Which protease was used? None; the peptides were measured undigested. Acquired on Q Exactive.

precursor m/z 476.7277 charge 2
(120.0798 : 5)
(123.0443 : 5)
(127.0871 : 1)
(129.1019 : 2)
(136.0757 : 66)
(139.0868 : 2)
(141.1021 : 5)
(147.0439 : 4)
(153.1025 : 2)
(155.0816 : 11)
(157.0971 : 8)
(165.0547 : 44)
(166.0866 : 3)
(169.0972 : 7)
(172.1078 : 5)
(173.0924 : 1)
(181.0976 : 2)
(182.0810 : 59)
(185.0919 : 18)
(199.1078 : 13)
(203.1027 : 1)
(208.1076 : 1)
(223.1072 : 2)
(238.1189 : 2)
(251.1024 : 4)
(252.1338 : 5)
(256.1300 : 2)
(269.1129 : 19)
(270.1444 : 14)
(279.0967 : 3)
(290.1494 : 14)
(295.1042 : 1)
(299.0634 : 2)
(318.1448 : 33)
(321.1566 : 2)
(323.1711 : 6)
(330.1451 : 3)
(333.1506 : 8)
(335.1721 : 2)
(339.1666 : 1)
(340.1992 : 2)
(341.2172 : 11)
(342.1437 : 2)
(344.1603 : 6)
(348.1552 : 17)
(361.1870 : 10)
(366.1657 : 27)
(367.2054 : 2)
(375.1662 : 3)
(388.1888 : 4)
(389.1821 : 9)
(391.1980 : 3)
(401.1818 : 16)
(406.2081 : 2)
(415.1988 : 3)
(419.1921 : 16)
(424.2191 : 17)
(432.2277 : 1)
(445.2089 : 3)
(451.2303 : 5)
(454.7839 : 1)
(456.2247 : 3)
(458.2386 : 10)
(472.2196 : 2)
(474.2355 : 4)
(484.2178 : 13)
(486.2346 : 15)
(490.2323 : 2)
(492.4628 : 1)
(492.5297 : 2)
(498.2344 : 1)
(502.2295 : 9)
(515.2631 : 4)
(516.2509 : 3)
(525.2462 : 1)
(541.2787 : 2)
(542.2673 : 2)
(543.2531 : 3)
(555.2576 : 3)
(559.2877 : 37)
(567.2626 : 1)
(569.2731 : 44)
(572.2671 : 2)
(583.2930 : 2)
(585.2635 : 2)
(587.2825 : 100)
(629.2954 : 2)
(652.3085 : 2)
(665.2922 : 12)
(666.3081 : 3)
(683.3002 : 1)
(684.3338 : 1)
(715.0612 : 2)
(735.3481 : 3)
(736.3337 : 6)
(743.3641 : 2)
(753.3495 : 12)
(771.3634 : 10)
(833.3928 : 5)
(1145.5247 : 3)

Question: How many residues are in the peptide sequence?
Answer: 9 residues in total.

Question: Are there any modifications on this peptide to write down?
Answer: No, nothing to report.

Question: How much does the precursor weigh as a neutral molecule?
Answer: The expression (m/z − 1.00728) × 2 evaluates to 951.441 Da.

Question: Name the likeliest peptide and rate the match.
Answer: TPAPGYPSY
Certainty: firm, 99%

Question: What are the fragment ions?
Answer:
182.0810,y1 +Y
269.1129,y2 +S
366.1657,y3 +P
683.3002,y6 +PGY
199.1078,b2 +TP
270.1444,b3 +A
424.2191,b5 +PG
587.2825,b6 +Y
684.3338,b7 +P
771.3634,b8 +S
251.1024,y2-H2O
348.1552,y3-H2O
665.2922,y6-H2O
736.3337,y7-H2O
181.0976,b2-H2O
252.1338,b3-H2O
406.2081,b5-H2O
569.2731,b6-H2O
753.3495,b8-H2O
559.2877,a6
127.0871,PG-CO internal
141.1021,PA-CO internal
155.0816,PG internal
157.0971,PS-CO internal
169.0972,PA internal
185.0919,PS internal
318.1448,PGY internal
323.1711,PAPG internal
389.1821,APGY internal
415.1988,PGYP internal
486.2346,PAPGY internal
502.2295,PGYPS internal
136.0757,imm Y

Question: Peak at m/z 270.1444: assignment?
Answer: m/z 270.1444 is b3: the first 3 residues (TPA), charge 1+.

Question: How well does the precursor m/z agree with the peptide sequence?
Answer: The calculated value is m/z 476.7242, and the resulting error is +7.4 ppm.

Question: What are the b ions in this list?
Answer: b2, b3, b5, b6, b7 and b8.